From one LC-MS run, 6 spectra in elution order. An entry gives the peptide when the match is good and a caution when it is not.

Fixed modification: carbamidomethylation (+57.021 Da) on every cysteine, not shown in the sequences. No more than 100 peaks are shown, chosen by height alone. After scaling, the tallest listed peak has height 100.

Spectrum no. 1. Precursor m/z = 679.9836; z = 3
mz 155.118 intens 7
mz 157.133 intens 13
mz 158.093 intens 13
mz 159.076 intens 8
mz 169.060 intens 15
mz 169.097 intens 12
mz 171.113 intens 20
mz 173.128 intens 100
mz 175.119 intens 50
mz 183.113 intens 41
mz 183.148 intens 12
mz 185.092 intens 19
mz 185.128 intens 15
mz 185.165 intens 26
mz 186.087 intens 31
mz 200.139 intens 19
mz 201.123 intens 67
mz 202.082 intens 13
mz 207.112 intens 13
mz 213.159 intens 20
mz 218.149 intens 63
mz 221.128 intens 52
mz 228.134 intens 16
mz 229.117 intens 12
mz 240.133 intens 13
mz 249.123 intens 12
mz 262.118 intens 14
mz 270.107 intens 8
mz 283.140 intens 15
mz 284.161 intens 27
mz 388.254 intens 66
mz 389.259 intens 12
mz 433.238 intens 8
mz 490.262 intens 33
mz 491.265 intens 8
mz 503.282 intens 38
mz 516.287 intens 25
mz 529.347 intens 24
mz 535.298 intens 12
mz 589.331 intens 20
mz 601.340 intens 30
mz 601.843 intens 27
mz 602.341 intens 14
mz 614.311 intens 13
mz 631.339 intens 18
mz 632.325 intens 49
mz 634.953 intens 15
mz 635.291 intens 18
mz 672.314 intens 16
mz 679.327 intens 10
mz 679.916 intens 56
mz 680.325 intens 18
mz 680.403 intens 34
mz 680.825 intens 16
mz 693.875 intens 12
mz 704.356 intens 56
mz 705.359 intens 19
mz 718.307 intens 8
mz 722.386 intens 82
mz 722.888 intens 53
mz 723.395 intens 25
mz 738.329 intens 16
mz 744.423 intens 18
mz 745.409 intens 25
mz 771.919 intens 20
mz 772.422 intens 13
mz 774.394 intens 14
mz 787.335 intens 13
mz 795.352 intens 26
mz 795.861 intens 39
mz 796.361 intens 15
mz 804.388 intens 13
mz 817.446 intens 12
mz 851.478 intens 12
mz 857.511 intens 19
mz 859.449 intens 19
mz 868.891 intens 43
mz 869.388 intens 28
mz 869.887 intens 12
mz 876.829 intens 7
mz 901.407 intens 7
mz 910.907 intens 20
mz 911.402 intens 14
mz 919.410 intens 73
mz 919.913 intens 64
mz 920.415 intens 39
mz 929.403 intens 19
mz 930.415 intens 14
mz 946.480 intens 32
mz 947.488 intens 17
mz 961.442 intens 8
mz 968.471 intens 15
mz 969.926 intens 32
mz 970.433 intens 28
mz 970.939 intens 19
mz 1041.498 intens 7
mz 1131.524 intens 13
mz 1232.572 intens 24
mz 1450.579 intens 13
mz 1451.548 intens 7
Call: VTTFNDQTYSNLEDGLAK with a sodium ion in place of a proton (+21.982 Da); the site is not settled, probability 0.90
From protein: Carboxyl-terminal protease family protein (SPO3812, Q5LLV9)
Annotation: a2 (173.13) | y16²⁺ (919.41) | b2 (201.12) | y4 (388.25) | y16²⁺+i (919.91) | y2 (218.15) | y6 (632.33) | y15²⁺ (868.89) | b2-H2O (183.11) | y16²⁺+2i (920.42) | y14²⁺+i (795.86) | y5 (503.28) | y9 (946.48) | y17²⁺ (969.93) | y17²⁺+i (970.43) | y15²⁺+i (869.39) | b3-H2O (284.16) | y14²⁺ (795.35) | y7 (745.41) | y16-NH3²⁺ (910.91) | y2-H2O (200.14) | y8 (859.45) | y17²⁺+2i (970.94) | b8 (929.40) | y9+i (947.49) | y13²⁺ (738.33) | y14²⁺+2i (796.36) | y16-NH3²⁺+i (911.40) | b8+i (930.42) | y6-H2O (614.31) | y4+i (389.26) | y15²⁺+2i (869.89) | a8 (901.41)

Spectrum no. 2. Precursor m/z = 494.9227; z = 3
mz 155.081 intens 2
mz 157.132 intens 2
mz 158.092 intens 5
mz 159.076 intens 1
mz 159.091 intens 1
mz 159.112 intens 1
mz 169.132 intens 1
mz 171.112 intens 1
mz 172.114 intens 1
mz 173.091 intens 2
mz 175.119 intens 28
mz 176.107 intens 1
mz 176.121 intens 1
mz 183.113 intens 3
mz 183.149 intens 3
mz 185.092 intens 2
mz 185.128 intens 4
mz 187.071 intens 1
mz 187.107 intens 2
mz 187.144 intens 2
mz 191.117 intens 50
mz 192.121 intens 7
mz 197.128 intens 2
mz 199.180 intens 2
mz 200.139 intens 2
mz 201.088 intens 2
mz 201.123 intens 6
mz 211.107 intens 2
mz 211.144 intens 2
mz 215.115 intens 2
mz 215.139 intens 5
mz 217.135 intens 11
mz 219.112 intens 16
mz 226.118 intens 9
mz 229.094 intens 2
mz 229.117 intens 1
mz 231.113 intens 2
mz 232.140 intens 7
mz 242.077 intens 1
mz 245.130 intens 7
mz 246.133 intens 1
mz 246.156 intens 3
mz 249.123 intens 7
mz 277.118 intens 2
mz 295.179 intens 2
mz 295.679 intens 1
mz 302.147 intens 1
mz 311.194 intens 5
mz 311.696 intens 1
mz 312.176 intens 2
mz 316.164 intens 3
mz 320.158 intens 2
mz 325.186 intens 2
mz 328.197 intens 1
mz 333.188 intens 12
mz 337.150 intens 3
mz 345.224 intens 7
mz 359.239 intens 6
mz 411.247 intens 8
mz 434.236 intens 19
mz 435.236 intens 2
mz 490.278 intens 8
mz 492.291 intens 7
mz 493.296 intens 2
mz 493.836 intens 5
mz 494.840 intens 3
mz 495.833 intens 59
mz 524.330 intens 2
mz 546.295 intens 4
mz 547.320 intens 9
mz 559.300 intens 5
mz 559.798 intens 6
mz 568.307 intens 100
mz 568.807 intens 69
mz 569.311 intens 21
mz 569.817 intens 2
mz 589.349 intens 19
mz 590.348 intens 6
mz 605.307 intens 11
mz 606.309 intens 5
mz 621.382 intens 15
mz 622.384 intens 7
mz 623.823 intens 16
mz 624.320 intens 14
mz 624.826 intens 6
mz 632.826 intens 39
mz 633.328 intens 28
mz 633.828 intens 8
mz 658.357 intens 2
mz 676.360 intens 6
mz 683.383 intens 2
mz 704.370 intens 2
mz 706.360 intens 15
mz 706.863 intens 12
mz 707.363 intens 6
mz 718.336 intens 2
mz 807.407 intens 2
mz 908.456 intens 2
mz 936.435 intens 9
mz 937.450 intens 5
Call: AFEPQVLELTTGR with a sodium ion in place of a proton (+21.982 Da) (unlocalised), probability 0.90
From protein: Na(+)-translocating NADH-quinone reductase subunit C (nqrC, Q5LLI9)
Annotation: a2 (191.12) | y11²⁺ (632.83) | y11²⁺+i (633.33) | y1 (175.12) | y4 (434.24) | b2 (219.11) | y11-H2O²⁺ (623.82) | y12²⁺ (706.36) | y11-H2O²⁺+i (624.32) | y12²⁺+i (706.86) | y3 (333.19) | y5 (547.32) | b8 (936.44) | internal PQ (226.12) | y11²⁺+2i (633.83) | y2 (232.14) | a2+i (192.12) | y6 (676.36) | y11-H2O²⁺+2i (624.83) | y12²⁺+2i (707.36) | internal LT (215.14) | y1-NH3 (158.09) | y3-NH3 (316.16) | y4+i (435.24) | internal LT-CO (187.14) | internal PQV (325.19) | y6-H2O (658.36) | b7 (807.41) | internal LT-H2O (197.13) | y2-NH3 (215.12) | internal TG (159.08) | y1+i (176.12)

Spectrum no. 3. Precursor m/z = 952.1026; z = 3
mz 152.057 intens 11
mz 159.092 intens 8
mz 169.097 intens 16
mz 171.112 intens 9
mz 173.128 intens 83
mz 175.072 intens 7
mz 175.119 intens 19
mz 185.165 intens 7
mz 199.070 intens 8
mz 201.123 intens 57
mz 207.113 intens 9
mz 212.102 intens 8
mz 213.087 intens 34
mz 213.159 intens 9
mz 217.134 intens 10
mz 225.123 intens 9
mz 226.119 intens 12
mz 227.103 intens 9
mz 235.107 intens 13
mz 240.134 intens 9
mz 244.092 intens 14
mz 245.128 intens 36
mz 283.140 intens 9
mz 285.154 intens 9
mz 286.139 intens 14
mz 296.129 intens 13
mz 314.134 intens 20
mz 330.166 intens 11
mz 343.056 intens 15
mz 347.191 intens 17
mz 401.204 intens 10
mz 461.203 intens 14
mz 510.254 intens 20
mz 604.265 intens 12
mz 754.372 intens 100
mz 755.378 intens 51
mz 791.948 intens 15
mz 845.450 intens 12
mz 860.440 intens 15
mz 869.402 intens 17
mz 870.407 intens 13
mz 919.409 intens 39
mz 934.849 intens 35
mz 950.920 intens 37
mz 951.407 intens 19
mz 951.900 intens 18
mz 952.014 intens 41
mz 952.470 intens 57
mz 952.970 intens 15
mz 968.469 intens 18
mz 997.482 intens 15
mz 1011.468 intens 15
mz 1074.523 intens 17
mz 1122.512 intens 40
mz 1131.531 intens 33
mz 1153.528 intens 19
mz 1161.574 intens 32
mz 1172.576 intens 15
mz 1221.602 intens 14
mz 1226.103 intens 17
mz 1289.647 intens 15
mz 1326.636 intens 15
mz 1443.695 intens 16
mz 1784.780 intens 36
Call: SIEASDMKLM[Oxidation]PDTESAYVDPFYAEK with an M+1 precursor, probability 0.55 or SIEASDM[Oxidation]KLMPDTESAYVDPFYAEK with an M+1 precursor, probability 0.35
Same sequence; the site is what is uncertain.
From protein: Glutamine synthetase (glnA, Q5LR37)
Annotation for the first candidate: y6 (754.37) | a2 (173.13) | b2 (201.12) | y6+i (755.38) | b10 (1122.51) | y9 (1131.53) | y4 (510.25) | internal PDT (314.13) | y8 (968.47) | y7 (869.40) | y3 (347.19) | y7+i (870.41) | b3 (330.17) | b4 (401.20)

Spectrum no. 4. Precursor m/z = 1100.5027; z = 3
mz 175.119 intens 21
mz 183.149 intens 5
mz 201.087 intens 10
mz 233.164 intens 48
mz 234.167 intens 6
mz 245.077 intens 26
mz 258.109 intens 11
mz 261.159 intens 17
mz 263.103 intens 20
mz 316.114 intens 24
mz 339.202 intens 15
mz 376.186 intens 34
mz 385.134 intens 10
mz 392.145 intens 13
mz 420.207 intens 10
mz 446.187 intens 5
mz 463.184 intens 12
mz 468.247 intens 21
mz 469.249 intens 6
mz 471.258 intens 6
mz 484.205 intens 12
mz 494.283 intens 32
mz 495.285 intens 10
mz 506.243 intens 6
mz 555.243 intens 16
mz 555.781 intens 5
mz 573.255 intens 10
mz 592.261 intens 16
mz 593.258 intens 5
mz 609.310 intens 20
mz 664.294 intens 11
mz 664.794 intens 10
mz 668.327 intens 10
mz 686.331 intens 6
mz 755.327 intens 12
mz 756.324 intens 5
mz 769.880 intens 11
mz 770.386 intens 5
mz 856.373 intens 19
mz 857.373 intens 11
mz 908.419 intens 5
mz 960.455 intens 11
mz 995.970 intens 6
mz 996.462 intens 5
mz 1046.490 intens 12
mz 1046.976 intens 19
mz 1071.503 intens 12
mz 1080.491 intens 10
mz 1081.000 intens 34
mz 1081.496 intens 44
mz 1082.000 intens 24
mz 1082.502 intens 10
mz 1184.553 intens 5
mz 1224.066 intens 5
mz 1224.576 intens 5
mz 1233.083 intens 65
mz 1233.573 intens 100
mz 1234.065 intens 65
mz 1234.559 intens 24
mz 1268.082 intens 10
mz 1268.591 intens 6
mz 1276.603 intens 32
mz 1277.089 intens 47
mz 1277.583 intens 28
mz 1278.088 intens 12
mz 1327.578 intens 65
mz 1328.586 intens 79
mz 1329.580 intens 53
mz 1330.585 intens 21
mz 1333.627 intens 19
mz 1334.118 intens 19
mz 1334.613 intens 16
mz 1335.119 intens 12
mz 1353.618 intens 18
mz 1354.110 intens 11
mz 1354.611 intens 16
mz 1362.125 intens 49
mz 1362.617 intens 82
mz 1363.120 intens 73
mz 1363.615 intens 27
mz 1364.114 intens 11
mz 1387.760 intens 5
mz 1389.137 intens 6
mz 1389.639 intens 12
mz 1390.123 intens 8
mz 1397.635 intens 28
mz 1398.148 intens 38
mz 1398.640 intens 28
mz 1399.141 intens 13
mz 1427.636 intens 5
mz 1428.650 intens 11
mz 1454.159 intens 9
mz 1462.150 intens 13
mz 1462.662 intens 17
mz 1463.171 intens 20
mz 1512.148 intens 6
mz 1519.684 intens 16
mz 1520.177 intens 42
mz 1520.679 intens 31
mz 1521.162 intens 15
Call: LFDEAGNSPFETASMYSGGGGLVSSIDDYRR with an M+1 precursor, probability 0.99
Theoretical neutral mass: 3297.4884 Da
Explained intensity: 51%
From protein: Beta-lactamase (SPO1960, Q5LS10)
Annotation: y26²⁺+i (1362.62) | y26²⁺+2i (1363.12) | y23²⁺ (1233.08) | y26²⁺ (1362.13) | a2 (233.16) | y29²⁺+i (1520.18) | y27²⁺+i (1398.15) | b3 (376.19) | y24²⁺ (1276.60) | y3 (494.28) | y29²⁺+2i (1520.68) | y27²⁺ (1397.64) | y27²⁺+2i (1398.64) | y26²⁺+3i (1363.62) | internal DEA (316.11) | y1 (175.12) | y4 (609.31) | y28²⁺+2i (1463.17) | y25²⁺+i (1334.12) | y25²⁺ (1333.63) | y26-NH3²⁺ (1353.62) | y28²⁺+i (1462.66) | b2 (261.16) | y25²⁺+2i (1334.61) | y29²⁺ (1519.68) | y26-NH3²⁺+2i (1354.61) | internal FDE (392.15) | y27²⁺+3i (1399.14) | y28²⁺ (1462.15) | y20²⁺ (1046.49) | y25²⁺+3i (1335.12) | internal FDEA (463.18) | y27-NH3²⁺+i (1389.64) | y26-NH3²⁺+i (1354.11) | internal EAG (258.11) | y18²⁺ (960.46) | y15²⁺ (769.88) | y24-NH3²⁺ (1268.08) | y3+i (495.29) | y27-NH3²⁺ (1389.14) | y24-NH3²⁺+i (1268.59) | y19²⁺ (995.97) | a2+i (234.17) | y8²⁺ (506.24) | y23-H2O²⁺+i (1224.58) | y22²⁺ (1184.55) | y9²⁺ (555.78) | y17-NH3²⁺ (908.42) | y15²⁺+i (770.39) | y23-H2O²⁺ (1224.07)

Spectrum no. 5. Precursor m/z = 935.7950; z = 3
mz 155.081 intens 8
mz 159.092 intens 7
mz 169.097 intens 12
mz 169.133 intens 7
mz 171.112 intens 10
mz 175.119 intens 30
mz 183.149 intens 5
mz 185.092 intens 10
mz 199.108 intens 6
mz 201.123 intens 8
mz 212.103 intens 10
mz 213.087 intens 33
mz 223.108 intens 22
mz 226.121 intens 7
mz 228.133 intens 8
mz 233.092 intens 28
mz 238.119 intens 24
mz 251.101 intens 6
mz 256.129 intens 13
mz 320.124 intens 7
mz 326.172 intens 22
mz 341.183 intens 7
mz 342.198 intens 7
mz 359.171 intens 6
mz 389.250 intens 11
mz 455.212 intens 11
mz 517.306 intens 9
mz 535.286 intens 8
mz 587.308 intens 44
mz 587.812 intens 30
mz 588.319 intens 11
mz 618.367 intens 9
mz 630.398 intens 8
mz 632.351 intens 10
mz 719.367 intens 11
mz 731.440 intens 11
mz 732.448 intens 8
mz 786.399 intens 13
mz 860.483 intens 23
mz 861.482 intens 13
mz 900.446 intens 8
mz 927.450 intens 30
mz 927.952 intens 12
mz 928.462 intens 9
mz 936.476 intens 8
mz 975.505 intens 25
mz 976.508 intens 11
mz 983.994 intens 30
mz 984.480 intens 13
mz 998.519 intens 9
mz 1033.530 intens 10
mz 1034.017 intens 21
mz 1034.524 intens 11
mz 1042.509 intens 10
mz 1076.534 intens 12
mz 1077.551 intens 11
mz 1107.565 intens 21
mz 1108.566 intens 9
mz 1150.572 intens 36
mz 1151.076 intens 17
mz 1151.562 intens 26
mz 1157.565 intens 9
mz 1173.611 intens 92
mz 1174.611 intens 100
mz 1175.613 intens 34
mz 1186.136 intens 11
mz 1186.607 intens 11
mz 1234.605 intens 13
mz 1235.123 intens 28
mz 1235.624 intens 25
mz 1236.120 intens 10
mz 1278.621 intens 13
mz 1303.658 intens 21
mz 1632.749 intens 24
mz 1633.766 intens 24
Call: YSSPASFVLGFPDLEPTDETIQTLR with a sodium ion in place of a proton (+21.982 Da) (unlocalised), probability 0.90
From protein: Phosphonate monoester hydrolase, putative (SPOA0390, Q5LKJ1)
Annotation: y10+i (1174.61) | y10 (1173.61) | y10²⁺ (587.31) | y20²⁺ (1150.57) | y10+2i (1175.61) | internal PD (213.09) | y16²⁺ (927.45) | y10²⁺+i (587.81) | y17²⁺ (983.99) | y1 (175.12) | b2-H2O (233.09) | y8 (975.51) | b15 (1632.75) | internal SPA-H2O (238.12) | b15+i (1633.77) | y7 (860.48) | internal PDL (326.17) | a2 (223.11) | y20²⁺+i (1151.08) | internal SPA (256.13) | y22²⁺ (1234.61) | y7+i (861.48) | internal PA (169.10) | y16²⁺+i (927.95) | y12²⁺ (719.37) | y8+i (976.51) | y6 (731.44) | y3 (389.25) | internal LG (171.11) | y18²⁺ (1033.53) | internal SP (185.09) | y4 (517.31) | y5 (630.40) | y6+i (732.45) | b3-H2O (320.12) | internal PT (199.11) | b2 (251.10)

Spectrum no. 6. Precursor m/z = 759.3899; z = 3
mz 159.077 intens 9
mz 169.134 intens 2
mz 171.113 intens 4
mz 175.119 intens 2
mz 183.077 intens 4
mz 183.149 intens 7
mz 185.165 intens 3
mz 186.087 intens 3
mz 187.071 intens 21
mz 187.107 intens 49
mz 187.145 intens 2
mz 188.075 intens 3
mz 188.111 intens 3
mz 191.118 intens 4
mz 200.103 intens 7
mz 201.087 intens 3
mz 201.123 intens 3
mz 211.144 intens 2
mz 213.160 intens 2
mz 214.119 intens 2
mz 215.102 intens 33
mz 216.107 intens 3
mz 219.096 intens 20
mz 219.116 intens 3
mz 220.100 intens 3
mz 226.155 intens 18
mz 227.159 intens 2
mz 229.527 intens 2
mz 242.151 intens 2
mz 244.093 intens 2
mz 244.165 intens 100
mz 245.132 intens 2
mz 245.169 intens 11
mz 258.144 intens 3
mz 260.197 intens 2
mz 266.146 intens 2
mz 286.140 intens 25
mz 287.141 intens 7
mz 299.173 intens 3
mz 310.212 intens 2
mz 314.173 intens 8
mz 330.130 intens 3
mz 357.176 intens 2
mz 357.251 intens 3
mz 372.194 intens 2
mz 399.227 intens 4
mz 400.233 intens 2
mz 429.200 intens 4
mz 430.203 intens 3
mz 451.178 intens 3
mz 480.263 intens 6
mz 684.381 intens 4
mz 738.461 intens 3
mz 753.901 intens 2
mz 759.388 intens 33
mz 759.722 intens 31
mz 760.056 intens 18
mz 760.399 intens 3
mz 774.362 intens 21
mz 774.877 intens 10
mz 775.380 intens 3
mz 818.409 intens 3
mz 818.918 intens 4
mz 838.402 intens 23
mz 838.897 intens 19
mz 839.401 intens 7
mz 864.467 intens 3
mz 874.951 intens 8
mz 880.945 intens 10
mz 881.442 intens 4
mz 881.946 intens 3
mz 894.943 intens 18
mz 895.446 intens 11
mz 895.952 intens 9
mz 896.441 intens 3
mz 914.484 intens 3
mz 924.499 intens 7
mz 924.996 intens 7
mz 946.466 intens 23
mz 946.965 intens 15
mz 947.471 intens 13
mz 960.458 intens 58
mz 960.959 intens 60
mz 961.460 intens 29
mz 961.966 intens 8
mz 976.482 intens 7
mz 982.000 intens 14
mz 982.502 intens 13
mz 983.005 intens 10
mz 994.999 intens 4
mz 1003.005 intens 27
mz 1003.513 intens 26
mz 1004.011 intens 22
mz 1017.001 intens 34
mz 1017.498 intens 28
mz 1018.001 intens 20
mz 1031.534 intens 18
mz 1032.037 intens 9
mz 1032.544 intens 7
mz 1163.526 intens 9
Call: DVVDVLEQAGDRLDQIMIPK + a sodium ion in place of a proton (+21.982 Da) (site open), probability 0.90
From protein: L-malyl-CoA/beta-methylmalyl-CoA lyase (mclA, Q5LMF5)
Annotation: y2 (244.17) | b17²⁺+i (960.96) | b17²⁺ (960.46) | a2 (187.11) | b18²⁺ (1017.00) | precursor³⁺ (759.39) | b2 (215.10) | precursor³⁺+i (759.72) | b17²⁺+2i (961.46) | b18²⁺+i (1017.50) | b15²⁺ (838.40) | b14²⁺ (774.36) | b18²⁺+2i (1018.00) | b15²⁺+i (838.90) | y2-H2O (226.16) | precursor³⁺+2i (760.06) | b16²⁺ (894.94) | y18²⁺ (1031.53) | y17²⁺ (982.00) | y17²⁺+i (982.50) | b16²⁺+i (895.45) | y2+i (245.17) | y17²⁺+2i (983.01) | y18²⁺+i (1032.04) | b11 (1163.53) | b16²⁺+2i (895.95) | y15²⁺ (874.95) | b17²⁺+3i (961.97) | b3 (314.17) | internal QA (200.10) | y16²⁺+i (925.00) | y16²⁺ (924.50) | internal IP-CO (183.15) | y18²⁺+2i (1032.54) | b15²⁺+2i (839.40) | b4 (429.20) | y14²⁺+i (818.92) | y3 (357.25) | internal VL-CO (185.17) | b2+i (216.11) | y14²⁺ (818.41) | a2+i (188.11) | b4+i (430.20) | y13²⁺ (753.90) | internal DQ (244.09) | y2-H2O+i (227.16) | internal IP (211.14) | internal VL (213.16) | internal LDQ (357.18) | internal QI (242.15) | internal IM (245.13)

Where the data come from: Organisms in this study: Alteromonas macleodii and Ruegeria pomeroyi DSS-3. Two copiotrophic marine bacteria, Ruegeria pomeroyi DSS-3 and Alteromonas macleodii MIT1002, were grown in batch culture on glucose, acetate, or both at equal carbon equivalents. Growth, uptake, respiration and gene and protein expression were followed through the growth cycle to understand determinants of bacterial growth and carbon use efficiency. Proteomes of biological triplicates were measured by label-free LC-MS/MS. Sample conditions: strain: DSS-3; material: cells; medium: acetate. Protein digestion was performed with trypsin. Spectrometer: Orbitrap Fusion.